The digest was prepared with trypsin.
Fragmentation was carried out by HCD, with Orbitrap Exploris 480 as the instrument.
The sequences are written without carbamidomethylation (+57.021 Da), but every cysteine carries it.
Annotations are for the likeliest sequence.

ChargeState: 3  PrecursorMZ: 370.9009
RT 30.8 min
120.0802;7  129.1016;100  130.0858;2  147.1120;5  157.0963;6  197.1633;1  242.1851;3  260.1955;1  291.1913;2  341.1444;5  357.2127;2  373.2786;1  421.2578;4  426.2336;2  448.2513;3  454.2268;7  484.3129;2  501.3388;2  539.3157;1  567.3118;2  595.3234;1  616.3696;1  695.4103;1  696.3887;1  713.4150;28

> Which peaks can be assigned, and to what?
147.1120 y_1 +K, 260.1955 y_2 +I, 373.2786 y_3 +L, 501.3388 y_4 +Q, 713.4150 y_6 +PD, 357.2127 y_6^2+, 421.2578 y_7^2+ +K, 157.0963 b_2 +GV, 130.0858 y_1-NH3, 484.3129 y_4-NH3, 695.4103 y_6-H2O, 696.3887 y_6-NH3, 129.1016 a_2, 242.1851 a_3, 341.1444 internal PDQ, 454.2268 internal PDQL, 567.3118 internal PDQLI

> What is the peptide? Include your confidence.
GVIKPDQLIK
Reliability: 99%

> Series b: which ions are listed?
b2.

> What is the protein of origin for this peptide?
Probable ATP-citrate synthase (acly-1, P53585), residues 55 to 64 (shared; other genes: 1).